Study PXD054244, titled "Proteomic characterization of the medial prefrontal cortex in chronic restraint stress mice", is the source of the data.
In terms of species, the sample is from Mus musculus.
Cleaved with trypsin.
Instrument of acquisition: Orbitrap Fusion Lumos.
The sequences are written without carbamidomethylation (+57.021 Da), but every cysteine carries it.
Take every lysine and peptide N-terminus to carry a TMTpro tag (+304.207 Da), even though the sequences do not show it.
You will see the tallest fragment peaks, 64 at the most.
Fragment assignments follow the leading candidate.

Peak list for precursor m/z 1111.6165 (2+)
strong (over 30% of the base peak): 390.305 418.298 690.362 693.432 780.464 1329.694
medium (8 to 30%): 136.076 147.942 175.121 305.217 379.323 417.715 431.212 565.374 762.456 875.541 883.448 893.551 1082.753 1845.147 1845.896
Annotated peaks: 175.121 = y1; 305.217 = whole tag; 390.305 = a1; 418.298 = b1; 431.212 = y3-NH3; 565.374 = b2; 690.362 = y5; 693.432 = b3; 762.456 = b4-H2O; 780.464 = b4; 875.541 = b5-H2O; 893.551 = b5; 1329.694 = y12
Putative peptide: IFQSIPIGASVDLELCR [probable, 90%]
Mods: only the fixed ones
Calculated monoisotopic mass: 2221.2101 Da
Precursor error: +3.7 ppm
Intensity explained: 82%
Backbone bonds with an ion: 7 of 16
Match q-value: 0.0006
Observed mass: 2221.218 Da
Order taken from the database: P6-D12, L13-C16